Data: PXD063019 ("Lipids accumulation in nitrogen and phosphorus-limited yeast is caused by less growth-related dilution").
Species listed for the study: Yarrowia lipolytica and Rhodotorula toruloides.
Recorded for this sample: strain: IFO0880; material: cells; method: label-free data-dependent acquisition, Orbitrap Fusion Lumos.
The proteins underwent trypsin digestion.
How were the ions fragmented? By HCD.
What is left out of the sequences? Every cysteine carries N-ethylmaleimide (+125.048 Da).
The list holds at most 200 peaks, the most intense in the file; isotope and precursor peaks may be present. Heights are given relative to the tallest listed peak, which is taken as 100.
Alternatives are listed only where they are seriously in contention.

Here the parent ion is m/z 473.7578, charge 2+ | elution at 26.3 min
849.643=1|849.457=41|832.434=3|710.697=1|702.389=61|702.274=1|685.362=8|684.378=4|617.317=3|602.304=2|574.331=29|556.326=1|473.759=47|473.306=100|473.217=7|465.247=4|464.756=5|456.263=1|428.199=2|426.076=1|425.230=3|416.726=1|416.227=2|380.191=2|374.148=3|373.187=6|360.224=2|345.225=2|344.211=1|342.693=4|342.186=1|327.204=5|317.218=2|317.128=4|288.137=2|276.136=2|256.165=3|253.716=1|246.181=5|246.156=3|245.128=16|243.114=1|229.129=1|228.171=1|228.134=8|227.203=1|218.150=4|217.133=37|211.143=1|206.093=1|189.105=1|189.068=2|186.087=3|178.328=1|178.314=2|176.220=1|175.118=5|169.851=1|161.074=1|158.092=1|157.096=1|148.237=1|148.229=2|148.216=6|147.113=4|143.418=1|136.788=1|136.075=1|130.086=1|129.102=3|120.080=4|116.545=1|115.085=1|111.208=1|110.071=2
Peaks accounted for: 175.118 y1 +R, 246.156 y2 +A, 345.225 y3 +V, 574.331 y5 +TQ, 702.389 y6 +Q, 849.457 y7 +F, 425.230 y7^2+, 245.128 b2 +PF, 373.187 b3 +Q, 158.092 y1-NH3, 229.129 y2-NH3, 556.326 y5-H2O, 684.378 y6-H2O, 685.362 y6-NH3, 342.693 y6-H2O^2+, 832.434 y7-NH3, 416.227 y7-H2O^2+, 217.133 a2, 464.756 parent-H2O^2+, 465.247 parent-NH3^2+, 473.759 parent^2+, 228.134 internal QV, 276.136 internal FQ, 120.080 immonium F, 416.726 y7-H2O^2+ M+1
Suggested sequence: PFQTQVAR
Reliability: almost certain, 99%
Other candidates: none close
Mods: none | Calculated mass: 945.5032 Da | Mass error: -2.3 ppm | Neutral mass: 945.501 Da | Order not fixed by the main ion series: T4-Q5